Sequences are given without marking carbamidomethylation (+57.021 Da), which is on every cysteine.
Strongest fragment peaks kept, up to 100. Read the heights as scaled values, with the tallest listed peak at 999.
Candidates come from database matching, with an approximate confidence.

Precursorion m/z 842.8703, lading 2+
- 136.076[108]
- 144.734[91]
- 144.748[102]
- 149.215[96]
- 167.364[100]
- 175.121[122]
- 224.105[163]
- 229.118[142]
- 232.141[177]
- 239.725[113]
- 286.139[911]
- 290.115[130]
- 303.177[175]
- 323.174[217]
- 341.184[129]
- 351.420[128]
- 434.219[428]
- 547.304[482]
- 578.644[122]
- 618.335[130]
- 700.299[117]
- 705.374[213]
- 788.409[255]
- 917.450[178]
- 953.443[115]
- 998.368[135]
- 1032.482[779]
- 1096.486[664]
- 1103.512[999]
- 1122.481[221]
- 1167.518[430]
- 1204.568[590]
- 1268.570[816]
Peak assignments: y10-CH4SO at 1103.512, b3 at 286.139, y11 at 1268.570, y9-CH4SO at 1032.482, y9 at 1096.486, y11-CH4SO at 1204.568, y4 at 547.304, y10 at 1167.518, y3 at 434.219, y7-CH4SO at 788.409, y6 at 705.374, y8-CH4SO at 917.450, y2 at 303.177, b2 at 229.118, y5 at 618.335, int(GMT) at 290.115, y1 at 175.121, y12++ at 700.299
Best hit: LDGMTADEM[+15.9949]SALMQR
Est. probability: 99%
Not ruled out: nothing close
Elemental formula: C66H113N19O26S3 | Calculated monoisotopic mass: 1683.7266 Da | Organism: Trichoplusia ni | Neutral mass: 1683.726 Da

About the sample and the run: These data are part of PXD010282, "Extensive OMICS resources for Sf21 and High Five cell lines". The study's record names Spodoptera frugiperda and Trichoplusia ni. Conditions of this sample: strain: High Five; material: cells; extract: tryptic peptides, high pH reversed-phase prefractionated; method: MaxQuant Andromeda peak list, HCD FTMS. Enzyme used for proteolysis: trypsin. Where isotope peaks gave a fragment's charge, it was converted to its singly charged m/z.